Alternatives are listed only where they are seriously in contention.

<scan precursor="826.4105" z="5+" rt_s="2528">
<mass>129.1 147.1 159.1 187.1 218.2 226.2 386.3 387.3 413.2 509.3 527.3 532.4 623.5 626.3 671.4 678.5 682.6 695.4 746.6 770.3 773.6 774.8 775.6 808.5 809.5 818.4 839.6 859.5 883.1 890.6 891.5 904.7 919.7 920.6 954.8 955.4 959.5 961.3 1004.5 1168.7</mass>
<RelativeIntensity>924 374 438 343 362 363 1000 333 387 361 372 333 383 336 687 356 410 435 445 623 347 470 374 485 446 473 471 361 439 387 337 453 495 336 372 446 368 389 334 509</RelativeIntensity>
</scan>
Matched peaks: 147.1 is y1 +K | 218.2 is y2 +A | 386.3 is y4 +PA | 671.4 is y7 +GVE | 770.3 is y8 +V | 682.6 is y13^2+ | 746.6 is y15^2+ +AG | 919.7 is y18^2+ +C[Carbamidomethyl]EG | 187.1 is b2 +VS | 626.3 is b7 | 129.1 is y1-18 | 159.1 is a2 | 387.3 is y4 13C
Proposed peptide: VSGPGVEPHGVEPNKPTYFNIAC[Carbamidomethyl]EGAGKGDVH[Carbamidomethyl]VGVEPAAK
Certainty: 0.35
Close rivals: none in contention
Measured neutral mass: 4127.016 Da

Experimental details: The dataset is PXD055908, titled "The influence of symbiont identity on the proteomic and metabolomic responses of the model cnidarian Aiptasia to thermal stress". Taxon: Exaiptasia diaphana. Recorded for this sample: material: host tissue fraction (symbionts removed). Cleavage enzyme: trypsin. These are HCD spectra acquired on Orbitrap Fusion Lumos. Low-resolution MS/MS; allow 0.5 m/z on fragment masses.